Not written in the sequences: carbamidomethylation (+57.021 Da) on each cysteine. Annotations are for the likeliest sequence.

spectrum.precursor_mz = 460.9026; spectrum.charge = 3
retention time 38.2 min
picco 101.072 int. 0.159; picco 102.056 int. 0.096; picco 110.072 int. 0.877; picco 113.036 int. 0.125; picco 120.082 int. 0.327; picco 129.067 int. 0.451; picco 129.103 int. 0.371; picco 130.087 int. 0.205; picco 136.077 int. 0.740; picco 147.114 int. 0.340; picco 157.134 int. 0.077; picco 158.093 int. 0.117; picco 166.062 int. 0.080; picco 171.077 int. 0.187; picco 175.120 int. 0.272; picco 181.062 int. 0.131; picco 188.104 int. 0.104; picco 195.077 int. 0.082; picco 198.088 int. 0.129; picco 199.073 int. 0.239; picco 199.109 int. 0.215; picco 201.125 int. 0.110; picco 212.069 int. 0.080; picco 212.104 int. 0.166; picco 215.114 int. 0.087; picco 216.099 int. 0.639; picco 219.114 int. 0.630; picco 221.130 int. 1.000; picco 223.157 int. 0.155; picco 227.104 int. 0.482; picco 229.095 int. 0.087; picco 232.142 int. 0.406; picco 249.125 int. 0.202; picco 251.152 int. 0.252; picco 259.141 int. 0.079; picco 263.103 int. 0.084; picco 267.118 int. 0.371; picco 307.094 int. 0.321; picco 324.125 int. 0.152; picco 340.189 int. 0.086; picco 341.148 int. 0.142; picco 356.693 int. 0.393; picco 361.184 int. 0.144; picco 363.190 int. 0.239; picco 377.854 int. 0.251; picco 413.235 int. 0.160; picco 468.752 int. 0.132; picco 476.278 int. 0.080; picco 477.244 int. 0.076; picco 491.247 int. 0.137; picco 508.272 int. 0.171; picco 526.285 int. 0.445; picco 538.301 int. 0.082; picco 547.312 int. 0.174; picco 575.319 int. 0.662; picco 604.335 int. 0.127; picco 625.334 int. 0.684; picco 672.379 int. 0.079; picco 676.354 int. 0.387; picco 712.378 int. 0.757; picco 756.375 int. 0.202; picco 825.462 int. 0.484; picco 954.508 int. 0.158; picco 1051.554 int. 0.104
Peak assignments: {"102.056": "imm E", "110.072": "imm H", "158.093": "y1-NH3", "175.120": "y1", "188.104": "a2", "198.088": "b2-H2O", "199.073": "b2-NH3", "215.114": "y2-NH3", "216.099": "b2", "232.142": "y2", "340.189": "PEI internal", "341.148": "NPE internal", "356.693": "y6 2+", "361.184": "y3", "413.235": "y7 2+", "468.752": "y8-H2O 2+", "526.285": "y9 2+", "575.319": "y5", "712.378": "y6", "825.462": "y7", "954.508": "y8", "1051.554": "y9"}
Proposed peptide: TNNPEIHLTEGR
Confidence: 0.99
Other contenders: none close
Molecular formula: C57H93N19O21 | Monoisotopic mass: 1379.6793 Da | Precursor mass error: +4.8 ppm | Backbone bonds with an ion: 9 of 11 | Species: Candida albicans | Order not shown by the fragments: T1-N2, L8-T9

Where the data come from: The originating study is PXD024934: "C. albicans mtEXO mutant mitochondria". Species sampled: Candida albicans. Recorded for this sample: material: isolated mitochondria; extract: FASP trypsin digest. The peptides come from proteins digested with trypsin. Acquired on LTQ Orbitrap Elite with HCD.